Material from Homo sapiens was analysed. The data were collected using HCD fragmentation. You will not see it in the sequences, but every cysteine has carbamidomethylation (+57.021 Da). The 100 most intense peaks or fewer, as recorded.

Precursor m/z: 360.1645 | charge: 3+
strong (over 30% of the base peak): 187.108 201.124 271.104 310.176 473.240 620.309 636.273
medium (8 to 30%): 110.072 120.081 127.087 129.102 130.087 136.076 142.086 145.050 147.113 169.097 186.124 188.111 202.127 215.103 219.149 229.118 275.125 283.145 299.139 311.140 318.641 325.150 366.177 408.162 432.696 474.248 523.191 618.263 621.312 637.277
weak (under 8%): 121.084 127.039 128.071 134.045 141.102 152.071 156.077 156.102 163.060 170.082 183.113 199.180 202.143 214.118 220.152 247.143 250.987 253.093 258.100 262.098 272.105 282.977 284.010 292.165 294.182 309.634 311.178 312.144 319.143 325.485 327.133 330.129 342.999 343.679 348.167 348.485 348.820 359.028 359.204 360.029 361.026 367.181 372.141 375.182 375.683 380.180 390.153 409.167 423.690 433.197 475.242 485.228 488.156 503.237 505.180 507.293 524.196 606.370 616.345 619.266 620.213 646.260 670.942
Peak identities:
134.045 → y1 +D
271.104 → y2 +H
408.162 → y3 +H
523.191 → y4 +D
262.098 → y4(2+)
636.273 → y5 +I
318.641 → y5(2+)
375.182 → y6(2+) +I
432.696 → y7(2+) +D
215.103 → b2 +DV
330.129 → b3 +D
253.093 → y2-H2O
390.153 → y3-H2O
505.180 → y4-H2O
618.263 → y5-H2O
309.634 → y5-H2O(2+)
366.177 → y6-H2O(2+)
423.690 → y7-H2O(2+)
187.108 → a2
503.237 → internal-IDHH
110.072 → Imm-H
188.111 → a2 isotope
272.105 → y2 isotope
319.143 → y5(2+) isotope
375.683 → y6(2+) isotope
409.167 → y3 isotope
433.197 → y7(2+) isotope
524.196 → y4 isotope
619.266 → y5-H2O isotope
637.277 → y5 isotope
Sequence: DVDIIDHHD, very high
Modifications: none
Formula: C45H67N13O18
Theoretical neutral mass: 1077.4727 Da
Matched intensity: 38%
Cleavages seen: 7 of 8
Protein match: Filamin-A (FLNA, P21333)
Taxon: Homo sapiens
Residues whose order the peaks leave open: D1-V2